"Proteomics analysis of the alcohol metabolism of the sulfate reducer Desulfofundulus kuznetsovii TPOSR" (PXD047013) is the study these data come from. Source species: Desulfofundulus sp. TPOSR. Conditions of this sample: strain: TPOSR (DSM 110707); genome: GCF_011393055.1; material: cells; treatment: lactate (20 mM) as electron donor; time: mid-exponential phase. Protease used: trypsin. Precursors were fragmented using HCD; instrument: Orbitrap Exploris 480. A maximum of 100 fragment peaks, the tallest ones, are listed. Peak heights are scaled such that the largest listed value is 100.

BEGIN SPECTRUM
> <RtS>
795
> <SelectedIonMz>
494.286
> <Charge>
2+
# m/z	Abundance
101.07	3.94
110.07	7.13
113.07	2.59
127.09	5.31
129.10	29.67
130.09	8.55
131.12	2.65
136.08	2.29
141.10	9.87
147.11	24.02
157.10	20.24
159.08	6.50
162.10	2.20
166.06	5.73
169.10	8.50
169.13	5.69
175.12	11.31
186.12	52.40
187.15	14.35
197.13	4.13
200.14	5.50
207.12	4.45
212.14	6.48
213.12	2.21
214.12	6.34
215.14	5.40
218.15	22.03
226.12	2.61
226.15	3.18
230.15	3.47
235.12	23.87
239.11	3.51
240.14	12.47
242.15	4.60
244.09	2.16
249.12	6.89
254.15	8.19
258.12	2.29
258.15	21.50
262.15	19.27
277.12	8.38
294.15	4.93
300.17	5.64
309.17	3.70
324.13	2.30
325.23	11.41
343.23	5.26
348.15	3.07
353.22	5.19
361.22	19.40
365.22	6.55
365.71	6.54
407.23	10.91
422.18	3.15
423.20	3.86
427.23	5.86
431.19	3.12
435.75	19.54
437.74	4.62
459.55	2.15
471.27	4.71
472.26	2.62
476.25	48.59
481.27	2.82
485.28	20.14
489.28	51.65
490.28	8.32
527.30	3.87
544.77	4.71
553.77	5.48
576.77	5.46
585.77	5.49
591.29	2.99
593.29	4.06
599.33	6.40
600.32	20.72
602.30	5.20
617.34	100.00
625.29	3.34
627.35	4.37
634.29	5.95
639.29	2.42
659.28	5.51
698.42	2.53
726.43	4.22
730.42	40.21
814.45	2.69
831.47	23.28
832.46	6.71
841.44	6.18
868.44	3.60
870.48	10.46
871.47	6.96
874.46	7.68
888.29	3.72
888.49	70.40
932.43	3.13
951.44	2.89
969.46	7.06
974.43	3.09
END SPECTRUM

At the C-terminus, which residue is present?
The residue is arginine (R).

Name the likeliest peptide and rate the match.
- VGTLQQVSR 0.99

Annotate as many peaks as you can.
175.12 = y1, 262.15 = y2, 361.22 = y3, 489.28 = y4, 617.34 = y5, 309.17 = y5++, 730.42 = y6, 365.71 = y6++, 831.47 = y7, 888.49 = y8, 157.10 = b2, 258.15 = b3, 627.35 = b6, 471.27 = y4-H2O, 472.26 = y4-NH3, 599.33 = y5-H2O, 600.32 = y5-NH3, 300.17 = y5-H2O++, 814.45 = y7-NH3, 407.23 = y7-H2O++, 870.48 = y8-H2O, 871.47 = y8-NH3, 435.75 = y8-H2O++, 240.14 = b3-H2O, 353.22 = b4-H2O, 481.27 = b5-H2O, 129.10 = a2, 230.15 = a3, 485.28 = parent-H2O++, 159.08 = int. GT, 187.15 = int. TL-CO, 197.13 = int. TL-H2O, 215.14 = int. TL, 242.15 = int. LQ, 101.07 = Q immonium